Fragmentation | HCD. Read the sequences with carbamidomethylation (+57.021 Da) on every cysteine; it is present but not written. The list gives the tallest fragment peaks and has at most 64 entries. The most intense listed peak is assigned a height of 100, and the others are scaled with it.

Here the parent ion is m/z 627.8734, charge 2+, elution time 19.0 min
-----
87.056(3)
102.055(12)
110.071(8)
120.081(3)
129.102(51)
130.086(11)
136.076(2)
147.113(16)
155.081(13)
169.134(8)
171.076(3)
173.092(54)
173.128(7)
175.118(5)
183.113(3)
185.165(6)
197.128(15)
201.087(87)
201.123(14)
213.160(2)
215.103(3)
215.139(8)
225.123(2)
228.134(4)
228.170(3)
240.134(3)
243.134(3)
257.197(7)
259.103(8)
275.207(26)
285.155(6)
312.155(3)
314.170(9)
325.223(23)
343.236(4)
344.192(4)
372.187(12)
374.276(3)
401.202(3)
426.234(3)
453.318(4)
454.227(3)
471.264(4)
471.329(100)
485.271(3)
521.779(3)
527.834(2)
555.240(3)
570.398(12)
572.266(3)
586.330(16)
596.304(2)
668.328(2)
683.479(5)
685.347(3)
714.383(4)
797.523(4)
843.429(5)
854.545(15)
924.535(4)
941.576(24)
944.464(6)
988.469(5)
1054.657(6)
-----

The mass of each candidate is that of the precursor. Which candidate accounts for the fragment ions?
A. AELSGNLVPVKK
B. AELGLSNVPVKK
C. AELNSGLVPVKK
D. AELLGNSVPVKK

(A)

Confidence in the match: firm
Assignments: 471.33 y4, 201.09 b2, 173.09 a2, 129.10 y1-H2O, 275.21 y2, 941.58 y9, 325.22 PVK internal, 147.11 y1, 854.55 y8, 197.13 VP internal, 201.12 LS internal, 372.19 LSGN internal, 102.06 imm(E), 570.40 y5, 130.09 y1-NH3, 314.17 b3, 259.10 SGN internal, 215.14 EL-CO internal, 169.13 VP-CO internal, 173.13 LS-CO internal, 257.20 y2-H2O, 1054.66 y10, 285.16 GNL internal, 185.17 LV-CO internal, 683.48 y6, 797.52 y7, 453.32 y4-H2O, 228.13 NL internal, 572.27 b6, 374.28 y3, 555.24 b6-NH3, 228.17 VK internal, 243.13 EL internal, 183.11 LS-H2O internal, 685.35 b7, 87.06 imm(N), 401.20 b4, 668.33 b7-NH3, 225.12 EL-H2O internal, 527.83 y10^2, 213.16 LV internal